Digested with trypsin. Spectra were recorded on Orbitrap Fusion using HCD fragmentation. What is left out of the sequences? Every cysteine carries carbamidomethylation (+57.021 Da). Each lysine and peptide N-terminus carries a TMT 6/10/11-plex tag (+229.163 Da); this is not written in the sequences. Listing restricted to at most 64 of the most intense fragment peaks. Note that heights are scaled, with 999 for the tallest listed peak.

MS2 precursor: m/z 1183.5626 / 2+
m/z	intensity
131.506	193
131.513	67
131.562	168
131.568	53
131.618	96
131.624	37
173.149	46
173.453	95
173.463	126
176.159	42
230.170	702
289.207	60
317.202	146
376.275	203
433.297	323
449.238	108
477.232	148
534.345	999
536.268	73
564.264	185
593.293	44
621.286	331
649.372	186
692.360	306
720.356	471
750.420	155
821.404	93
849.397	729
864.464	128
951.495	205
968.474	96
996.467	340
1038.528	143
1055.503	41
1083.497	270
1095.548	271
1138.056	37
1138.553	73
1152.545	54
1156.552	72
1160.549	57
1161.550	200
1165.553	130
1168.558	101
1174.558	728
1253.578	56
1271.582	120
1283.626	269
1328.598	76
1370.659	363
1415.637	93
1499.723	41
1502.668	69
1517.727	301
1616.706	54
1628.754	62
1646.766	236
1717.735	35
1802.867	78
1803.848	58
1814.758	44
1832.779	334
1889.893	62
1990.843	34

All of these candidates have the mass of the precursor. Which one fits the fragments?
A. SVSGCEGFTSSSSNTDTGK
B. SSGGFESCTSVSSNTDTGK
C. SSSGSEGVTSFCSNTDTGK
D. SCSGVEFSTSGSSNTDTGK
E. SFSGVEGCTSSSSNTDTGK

Answer D: SCSGVEFSTSGSSNTDTGK. How many b and y ions does each candidate match? 20 for A, 16 for B, 14 for C, 30 for D and 16 for E.

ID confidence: 99%
Fragment matches: whole tag = 230.170, a1 = 289.207, b1 = 317.202, y1 = 376.275, y2 = 433.297, a2 = 449.238, b2 = 477.232, y3 = 534.345, a3 = 536.268, b3 = 564.264, a4 = 593.293, b4 = 621.286, y4 = 649.372, a5 = 692.360, b5 = 720.356, y5 = 750.420, a6 = 821.404, b6 = 849.397, y6 = 864.464, y7 = 951.495, a7 = 968.474, b7 = 996.467, y8 = 1038.528, a8 = 1055.503, b8 = 1083.497, y9 = 1095.548, y10-NH3 = 1165.553, parent-H2O^2+ = 1174.558, b10 = 1271.582, y11 = 1283.626, b11 = 1328.598, y12 = 1370.659, b12 = 1415.637, y13-H2O = 1499.723, b13 = 1502.668, y13 = 1517.727, b14 = 1616.706, y14-H2O = 1628.754, y14 = 1646.766, y16 = 1802.867, b16-H2O = 1814.758, b16 = 1832.779, y17 = 1889.893, b18 = 1990.843